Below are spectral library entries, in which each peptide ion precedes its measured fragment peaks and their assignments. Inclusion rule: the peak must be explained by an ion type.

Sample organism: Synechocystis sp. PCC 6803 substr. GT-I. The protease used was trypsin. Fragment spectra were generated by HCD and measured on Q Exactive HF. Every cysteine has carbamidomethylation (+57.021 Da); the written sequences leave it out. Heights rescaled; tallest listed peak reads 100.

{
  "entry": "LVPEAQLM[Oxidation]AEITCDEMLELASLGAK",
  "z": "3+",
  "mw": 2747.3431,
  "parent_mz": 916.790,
  "peaks": [
  {"productMz": 213.160, "ab": 16, "ion": "b2"},
  {"productMz": 215.139, "ab": 15, "ion": "int. IT"},
  {"productMz": 227.102, "ab": 17, "ion": "int. PE"},
  {"productMz": 243.134, "ab": 14, "ion": "int. EI"},
  {"productMz": 262.086, "ab": 15, "ion": "int. TC"},
  {"productMz": 275.171, "ab": 42, "ion": "y3"},
  {"productMz": 276.065, "ab": 16, "ion": "int. CD"},
  {"productMz": 298.140, "ab": 14, "ion": "int. PEA"},
  {"productMz": 377.113, "ab": 26, "ion": "int. TCD"},
  {"productMz": 388.255, "ab": 23, "ion": "y4"},
  {"productMz": 405.108, "ab": 26, "ion": "int. CDE"},
  {"productMz": 426.198, "ab": 20, "ion": "int. PEAQ"},
  {"productMz": 475.288, "ab": 67, "ion": "y5"},
  {"productMz": 506.156, "ab": 25, "ion": "int. TCDE"},
  {"productMz": 539.282, "ab": 17, "ion": "int. PEAQL"},
  {"productMz": 546.325, "ab": 58, "ion": "y6"},
  {"productMz": 659.409, "ab": 63, "ion": "y7"},
  {"productMz": 686.317, "ab": 25, "ion": "int. PEAQLM[Oxidation]"},
  {"productMz": 751.436, "ab": 16, "ion": "b7"},
  {"productMz": 788.452, "ab": 100, "ion": "y8"},
  {"productMz": 898.472, "ab": 17, "ion": "b8"},
  {"productMz": 901.536, "ab": 82, "ion": "y9"},
  {"productMz": 969.512, "ab": 16, "ion": "b9"},
  {"productMz": 1032.576, "ab": 49, "ion": "y10"},
  {"productMz": 1098.551, "ab": 35, "ion": "b10"},
  {"productMz": 1161.619, "ab": 19, "ion": "y11"},
  {"productMz": 1211.637, "ab": 32, "ion": "b11"},
  {"productMz": 1276.644, "ab": 34, "ion": "y12"},
  {"productMz": 1436.679, "ab": 27, "ion": "y13"},
  {"productMz": 1537.719, "ab": 33, "ion": "y14"}
]
}
Posterior probability: 99%

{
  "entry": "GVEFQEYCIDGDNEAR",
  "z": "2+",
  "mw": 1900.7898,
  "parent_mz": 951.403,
  "peaks": [
  {"productMz": 157.097, "ab": 50, "ion": "b2"},
  {"productMz": 175.119, "ab": 14, "ion": "y1"},
  {"productMz": 246.156, "ab": 19, "ion": "y2"},
  {"productMz": 249.124, "ab": 8, "ion": "int. EF-CO"},
  {"productMz": 258.109, "ab": 12, "ion": "int. QE"},
  {"productMz": 259.108, "ab": 14, "ion": "int. EF-H2O"},
  {"productMz": 276.134, "ab": 22, "ion": "int. FQ"},
  {"productMz": 277.118, "ab": 6, "ion": "int. EF"},
  {"productMz": 286.140, "ab": 52, "ion": "b3"},
  {"productMz": 387.166, "ab": 17, "ion": "int. EFQ-H2O"},
  {"productMz": 405.177, "ab": 19, "ion": "int. EFQ"},
  {"productMz": 405.212, "ab": 6, "ion": "a4"},
  {"productMz": 433.207, "ab": 11, "ion": "b4"},
  {"productMz": 489.242, "ab": 31, "ion": "y4"},
  {"productMz": 516.209, "ab": 9, "ion": "y9-H2O++"},
  {"productMz": 561.268, "ab": 6, "ion": "b5"},
  {"productMz": 661.287, "ab": 66, "ion": "y6"},
  {"productMz": 690.309, "ab": 9, "ion": "b6"},
  {"productMz": 726.297, "ab": 8, "ion": "y12-H2O++"},
  {"productMz": 776.317, "ab": 72, "ion": "y7"},
  {"productMz": 889.401, "ab": 43, "ion": "y8"},
  {"productMz": 1032.409, "ab": 8, "ion": "y9-NH3"},
  {"productMz": 1049.432, "ab": 97, "ion": "y9"},
  {"productMz": 1212.496, "ab": 100, "ion": "y10"},
  {"productMz": 1323.532, "ab": 10, "ion": "y11-H2O"},
  {"productMz": 1341.539, "ab": 81, "ion": "y11"},
  {"productMz": 1452.574, "ab": 20, "ion": "y12-NH3"},
  {"productMz": 1469.593, "ab": 33, "ion": "y12"},
  {"productMz": 1616.667, "ab": 14, "ion": "y13"}
]
}
Posterior probability: 99%

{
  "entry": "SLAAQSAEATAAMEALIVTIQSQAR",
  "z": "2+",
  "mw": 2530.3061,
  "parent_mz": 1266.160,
  "peaks": [
  {"productMz": 175.119, "ab": 12, "ion": "y1"},
  {"productMz": 201.124, "ab": 11, "ion": "b2"},
  {"productMz": 272.160, "ab": 26, "ion": "b3"},
  {"productMz": 343.198, "ab": 15, "ion": "b4"},
  {"productMz": 461.247, "ab": 21, "ion": "y4"},
  {"productMz": 589.305, "ab": 45, "ion": "y5"},
  {"productMz": 702.391, "ab": 27, "ion": "y6"},
  {"productMz": 740.359, "ab": 12, "ion": "b8-H2O"},
  {"productMz": 758.365, "ab": 12, "ion": "b8"},
  {"productMz": 803.438, "ab": 100, "ion": "y7"},
  {"productMz": 811.397, "ab": 11, "ion": "b9-H2O"},
  {"productMz": 829.402, "ab": 16, "ion": "b9"},
  {"productMz": 902.506, "ab": 92, "ion": "y8"},
  {"productMz": 912.441, "ab": 17, "ion": "b10-H2O"},
  {"productMz": 983.477, "ab": 17, "ion": "b11-H2O"},
  {"productMz": 1015.589, "ab": 66, "ion": "y9"},
  {"productMz": 1054.521, "ab": 12, "ion": "b12-H2O"},
  {"productMz": 1072.525, "ab": 14, "ion": "b12"},
  {"productMz": 1128.673, "ab": 42, "ion": "y10"},
  {"productMz": 1199.713, "ab": 50, "ion": "y11"},
  {"productMz": 1328.755, "ab": 60, "ion": "y12"},
  {"productMz": 1459.795, "ab": 73, "ion": "y13"},
  {"productMz": 1530.832, "ab": 96, "ion": "y14"},
  {"productMz": 1601.870, "ab": 70, "ion": "y15"},
  {"productMz": 1702.918, "ab": 69, "ion": "y16"},
  {"productMz": 1773.954, "ab": 54, "ion": "y17"},
  {"productMz": 1902.996, "ab": 40, "ion": "y18"},
  {"productMz": 1974.041, "ab": 26, "ion": "y19"},
  {"productMz": 2061.067, "ab": 35, "ion": "y20"}
]
}
Posterior probability: 99%

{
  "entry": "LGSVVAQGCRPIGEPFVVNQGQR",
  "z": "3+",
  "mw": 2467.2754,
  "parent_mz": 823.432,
  "peaks": [
  {"productMz": 171.113, "ab": 8, "ion": "b2"},
  {"productMz": 217.134, "ab": 5, "ion": "int. PF-CO"},
  {"productMz": 240.134, "ab": 15, "ion": "b3-H2O"},
  {"productMz": 245.128, "ab": 6, "ion": "int. PF"},
  {"productMz": 258.145, "ab": 17, "ion": "b3"},
  {"productMz": 329.218, "ab": 11, "ion": "a4"},
  {"productMz": 339.203, "ab": 20, "ion": "b4-H2O"},
  {"productMz": 343.197, "ab": 7, "ion": "int. GSVV"},
  {"productMz": 357.213, "ab": 15, "ion": "b4"},
  {"productMz": 522.783, "ab": 10, "ion": "y9++"},
  {"productMz": 602.300, "ab": 9, "ion": "y5"},
  {"productMz": 701.369, "ab": 16, "ion": "y6"},
  {"productMz": 800.438, "ab": 11, "ion": "y7"},
  {"productMz": 878.949, "ab": 7, "ion": "y15++"},
  {"productMz": 907.460, "ab": 41, "ion": "y16++"},
  {"productMz": 947.508, "ab": 5, "ion": "y8"},
  {"productMz": 962.980, "ab": 11, "ion": "y17-NH3++"},
  {"productMz": 971.489, "ab": 37, "ion": "y17++"},
  {"productMz": 998.499, "ab": 6, "ion": "y18-NH3++"},
  {"productMz": 1007.008, "ab": 100, "ion": "y18++"},
  {"productMz": 1044.559, "ab": 27, "ion": "y9"},
  {"productMz": 1056.542, "ab": 72, "ion": "y19++"},
  {"productMz": 1106.081, "ab": 6, "ion": "y20++"},
  {"productMz": 1149.596, "ab": 5, "ion": "y21++"},
  {"productMz": 1178.103, "ab": 12, "ion": "y22++"},
  {"productMz": 1230.622, "ab": 8, "ion": "y11"},
  {"productMz": 1424.733, "ab": 12, "ion": "b14"},
  {"productMz": 1440.763, "ab": 6, "ion": "y13"}
]
}
Posterior probability: 99%